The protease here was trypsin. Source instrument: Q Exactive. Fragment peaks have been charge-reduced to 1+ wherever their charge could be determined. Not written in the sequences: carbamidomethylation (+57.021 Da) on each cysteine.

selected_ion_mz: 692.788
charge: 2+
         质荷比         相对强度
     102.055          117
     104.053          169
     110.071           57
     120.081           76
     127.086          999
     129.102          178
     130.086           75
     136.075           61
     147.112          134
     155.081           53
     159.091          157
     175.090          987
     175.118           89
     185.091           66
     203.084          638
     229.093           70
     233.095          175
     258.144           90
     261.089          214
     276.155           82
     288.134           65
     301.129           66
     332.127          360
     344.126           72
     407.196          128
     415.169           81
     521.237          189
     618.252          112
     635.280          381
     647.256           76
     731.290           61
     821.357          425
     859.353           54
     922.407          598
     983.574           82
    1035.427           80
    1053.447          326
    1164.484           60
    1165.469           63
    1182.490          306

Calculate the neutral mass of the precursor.
It comes to 1383.561 Da, via (m/z − 1.00728) × 2.

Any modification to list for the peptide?
No, none to report.

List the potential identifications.
AMEMTWNNMEK (0.99)

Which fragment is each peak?
a2: 175.090
b2: 203.084
y7: 922.407
y6: 821.357
y5: 635.280
b3: 332.127
y8: 1053.447
y9: 1182.490
int ME: 261.089
y4: 521.237
y1-H2O: 129.102
int MT: 233.095
immonium M: 104.053
immonium W: 159.091
y1: 147.112
y3: 407.196
immonium E: 102.055
y5-NH3: 618.252
y2-H2O: 258.144
y2: 276.155
int WNN: 415.169
y8-H2O: 1035.427
y1-NH3: 130.086
int NN: 229.093
int WN: 301.129
int TW: 288.134
y9-NH3: 1165.469
y9-H2O: 1164.484